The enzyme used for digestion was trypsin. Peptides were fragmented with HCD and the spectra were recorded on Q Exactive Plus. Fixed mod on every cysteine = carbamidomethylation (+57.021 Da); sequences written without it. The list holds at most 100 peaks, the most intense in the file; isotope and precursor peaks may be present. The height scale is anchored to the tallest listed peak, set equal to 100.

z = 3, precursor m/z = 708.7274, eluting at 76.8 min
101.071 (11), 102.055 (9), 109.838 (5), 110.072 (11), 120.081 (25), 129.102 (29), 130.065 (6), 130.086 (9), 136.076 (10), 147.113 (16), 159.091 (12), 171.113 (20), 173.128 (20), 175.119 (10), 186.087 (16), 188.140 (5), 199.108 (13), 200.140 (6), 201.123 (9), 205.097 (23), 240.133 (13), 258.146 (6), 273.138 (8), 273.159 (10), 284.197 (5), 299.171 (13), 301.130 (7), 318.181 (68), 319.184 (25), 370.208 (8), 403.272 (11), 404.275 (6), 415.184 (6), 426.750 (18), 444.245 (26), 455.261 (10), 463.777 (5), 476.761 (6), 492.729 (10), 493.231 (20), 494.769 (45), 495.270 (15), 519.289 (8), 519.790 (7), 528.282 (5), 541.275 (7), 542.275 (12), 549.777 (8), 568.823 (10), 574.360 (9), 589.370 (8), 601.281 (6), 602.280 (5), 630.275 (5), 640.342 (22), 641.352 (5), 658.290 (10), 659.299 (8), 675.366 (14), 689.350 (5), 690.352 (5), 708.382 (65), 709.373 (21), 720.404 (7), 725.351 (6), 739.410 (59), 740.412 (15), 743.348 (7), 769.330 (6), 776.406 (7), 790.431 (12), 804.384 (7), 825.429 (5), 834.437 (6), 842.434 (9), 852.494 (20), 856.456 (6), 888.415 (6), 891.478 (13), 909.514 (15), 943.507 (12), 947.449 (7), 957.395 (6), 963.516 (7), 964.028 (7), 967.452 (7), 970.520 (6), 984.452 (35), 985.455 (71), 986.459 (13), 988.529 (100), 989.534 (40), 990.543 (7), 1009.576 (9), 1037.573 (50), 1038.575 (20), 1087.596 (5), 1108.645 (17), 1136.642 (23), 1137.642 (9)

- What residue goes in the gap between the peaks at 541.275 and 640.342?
  Observed difference: 99.067. Matching residue: valine (V). Residue mass: 99.068.

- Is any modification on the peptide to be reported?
  No, none to report.

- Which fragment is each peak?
  147.113 is y1 +K, 574.360 is y6, 790.431 is y8 +TD, 891.478 is y9 +T, 988.529 is y10 +P, 494.769 is y10++, 1087.596 is y11 +V, 541.275 is b5, 640.342 is b6 +V, 739.410 is b7 +V, 370.208 is b7++, 852.494 is b8 +L, 426.750 is b8++, 909.514 is b9 +G, 455.261 is b9++, 1037.573 is b10 +Q, 519.289 is b10++, 1136.642 is b11 +V, 568.823 is b11++, 129.102 is y1-H2O, 130.086 is y1-NH3, 970.520 is y10-H2O, 1009.576 is a10, 1108.645 is a11, 284.197 is internal ALV, 299.171 is internal LGQ, 415.184 is internal PTTD, 101.071 is immonium Q, 495.270 is y10++ 13C, 519.790 is b10++ 13C, 740.412 is b7 13C, 989.534 is y10 13C, 990.543 is y10 13C2, 1038.575 is b10 13C, 1137.642 is b11 13C

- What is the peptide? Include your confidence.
  ARPTDVVLGQVPTTDGSALVK, probability 99%

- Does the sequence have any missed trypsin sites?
  Zero missed sites.